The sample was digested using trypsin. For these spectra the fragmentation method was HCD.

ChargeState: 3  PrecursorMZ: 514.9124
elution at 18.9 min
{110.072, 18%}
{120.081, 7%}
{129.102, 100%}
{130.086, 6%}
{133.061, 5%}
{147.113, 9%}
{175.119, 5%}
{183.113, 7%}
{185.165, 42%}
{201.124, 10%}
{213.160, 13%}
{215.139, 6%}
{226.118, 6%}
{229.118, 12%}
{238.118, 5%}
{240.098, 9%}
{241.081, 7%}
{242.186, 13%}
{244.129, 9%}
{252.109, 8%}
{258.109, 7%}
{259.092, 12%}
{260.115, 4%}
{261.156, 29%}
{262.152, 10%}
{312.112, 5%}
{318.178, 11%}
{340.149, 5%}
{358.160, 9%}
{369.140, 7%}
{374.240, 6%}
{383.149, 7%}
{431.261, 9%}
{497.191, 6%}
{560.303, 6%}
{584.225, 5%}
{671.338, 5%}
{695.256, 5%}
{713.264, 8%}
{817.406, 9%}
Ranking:
1. AC[Propionamide]HNSEVEEVIKN, 70%
Annotated peaks:
* 261.156 = y2
* 110.072 = imm(H)
* 358.160 = internal-EVE
* 240.098 = b4-H2O^2+
* 244.129 = y2-NH3
* 713.264 = b6
* 383.149 = b3
* 497.191 = b4
* 374.240 = y3
* 695.256 = b6-H2O
* 133.061 = y1
* 340.149 = internal-EVE-H2O
* 584.225 = b5